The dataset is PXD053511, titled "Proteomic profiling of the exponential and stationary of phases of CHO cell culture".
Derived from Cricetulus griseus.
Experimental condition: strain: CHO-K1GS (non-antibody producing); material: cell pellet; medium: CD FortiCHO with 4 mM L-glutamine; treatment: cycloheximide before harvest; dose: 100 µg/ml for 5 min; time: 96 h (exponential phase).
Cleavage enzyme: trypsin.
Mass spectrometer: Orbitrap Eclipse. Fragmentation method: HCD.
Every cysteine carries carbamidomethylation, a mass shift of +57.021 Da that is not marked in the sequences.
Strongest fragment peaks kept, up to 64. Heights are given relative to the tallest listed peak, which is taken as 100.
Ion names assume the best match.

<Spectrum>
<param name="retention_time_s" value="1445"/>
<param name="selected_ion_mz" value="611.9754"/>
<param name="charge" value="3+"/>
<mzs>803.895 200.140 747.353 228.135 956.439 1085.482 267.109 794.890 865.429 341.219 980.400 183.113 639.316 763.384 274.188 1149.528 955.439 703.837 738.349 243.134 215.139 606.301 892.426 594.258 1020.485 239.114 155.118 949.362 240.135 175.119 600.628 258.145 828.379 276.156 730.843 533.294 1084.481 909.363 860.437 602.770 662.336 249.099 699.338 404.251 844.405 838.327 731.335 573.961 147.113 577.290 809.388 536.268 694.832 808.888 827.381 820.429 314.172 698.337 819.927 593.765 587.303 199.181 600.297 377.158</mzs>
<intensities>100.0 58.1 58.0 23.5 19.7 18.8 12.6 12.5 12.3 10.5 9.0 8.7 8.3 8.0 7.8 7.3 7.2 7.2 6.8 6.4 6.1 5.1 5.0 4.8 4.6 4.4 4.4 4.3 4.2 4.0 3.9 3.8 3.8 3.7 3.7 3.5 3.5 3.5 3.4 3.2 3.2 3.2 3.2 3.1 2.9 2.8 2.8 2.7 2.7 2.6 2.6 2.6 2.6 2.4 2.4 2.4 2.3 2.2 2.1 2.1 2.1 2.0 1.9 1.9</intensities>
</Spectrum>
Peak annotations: 147.11 is y1; 276.16 is y2; 404.25 is y3; 533.29 is y4; 662.34 is y5; 763.38 is y6; 892.43 is y7; 1020.49 is y8; 1149.53 is y9; 639.32 is y10 2+; 703.84 is y11 2+; 747.35 is y12 2+; 803.90 is y13 2+; 860.44 is y14 2+; 573.96 is y14 3+; 228.14 is b2; 341.22 is b3; 536.27 is b9 2+; 844.41 is b14 2+; 258.15 is y2-H2O; 694.83 is y11-H2O 2+; 738.35 is y12-H2O 2+; 794.89 is y13-H2O 2+; 200.14 is a2; 606.30 is parent-NH3 3+
Potential peptides:
1) NLLSEKEQETEEKEK [secure, 99%]
Elemental formula: C76H128N20O32 | Precursor mass error: +2.2 ppm | Matched intensity: 64% | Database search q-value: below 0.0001 | Neutral mass: 1832.904 Da | Residues the ladder does not order: none